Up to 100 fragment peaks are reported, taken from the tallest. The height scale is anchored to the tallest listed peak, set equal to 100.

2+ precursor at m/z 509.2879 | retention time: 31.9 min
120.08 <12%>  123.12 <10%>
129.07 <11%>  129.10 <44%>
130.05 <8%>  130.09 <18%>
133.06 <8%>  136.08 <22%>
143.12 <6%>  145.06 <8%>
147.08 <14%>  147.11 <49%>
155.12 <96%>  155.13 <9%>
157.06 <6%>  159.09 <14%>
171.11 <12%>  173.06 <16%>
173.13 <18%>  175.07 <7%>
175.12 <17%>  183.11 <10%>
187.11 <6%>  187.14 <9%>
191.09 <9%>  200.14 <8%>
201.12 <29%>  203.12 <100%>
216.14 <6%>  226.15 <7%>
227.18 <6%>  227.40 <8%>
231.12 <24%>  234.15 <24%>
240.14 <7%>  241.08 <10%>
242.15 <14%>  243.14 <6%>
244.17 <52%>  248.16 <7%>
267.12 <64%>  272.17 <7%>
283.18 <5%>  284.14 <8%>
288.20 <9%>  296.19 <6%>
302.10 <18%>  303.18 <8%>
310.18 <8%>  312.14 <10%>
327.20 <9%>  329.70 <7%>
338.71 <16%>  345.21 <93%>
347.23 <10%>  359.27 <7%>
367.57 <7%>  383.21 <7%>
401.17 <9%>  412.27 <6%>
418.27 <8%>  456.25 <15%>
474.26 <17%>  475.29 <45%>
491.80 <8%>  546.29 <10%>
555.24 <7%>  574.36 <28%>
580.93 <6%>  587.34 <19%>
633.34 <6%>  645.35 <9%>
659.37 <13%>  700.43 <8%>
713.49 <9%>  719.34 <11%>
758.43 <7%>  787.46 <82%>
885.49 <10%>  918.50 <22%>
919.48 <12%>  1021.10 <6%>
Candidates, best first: {"VMSLLEPTK": 0.99}
Monoisotopic mass: 1016.5576 Da
Precursor mass error: +3.6 ppm
Bonds covered: 8 of 8
Source protein: Tryptophan--tRNA ligase (trpS, P67589)
Precursor neutral mass: 1016.561 Da
Ions assigned:
| m/z | ion |
|---|---|
| 147.11 | y1 |
| 248.16 | y2 |
| 345.21 | y3 |
| 474.26 | y4 |
| 587.34 | y5 |
| 700.43 | y6 |
| 787.46 | y7 |
| 918.50 | y8 |
| 231.12 | b2 |
| 129.10 | y1-18 |
| 130.09 | y1-17 |
| 327.20 | y3-18 |
| 456.25 | y4-18 |
| 203.12 | a2 |

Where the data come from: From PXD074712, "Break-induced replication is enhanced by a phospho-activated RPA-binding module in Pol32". The study's record names Escherichia coli and Saccharomyces cerevisiae. Experimental condition: material: recombinant Trx-Pol32 RBM (aa 248-264) fusion protein expressed in E. coli; treatment: in vitro kinase reaction with TAP-tagged Cdc7. Cleaved with trypsin. The measurements used Orbitrap Exploris 480 as the mass spectrometer and HCD for fragmentation.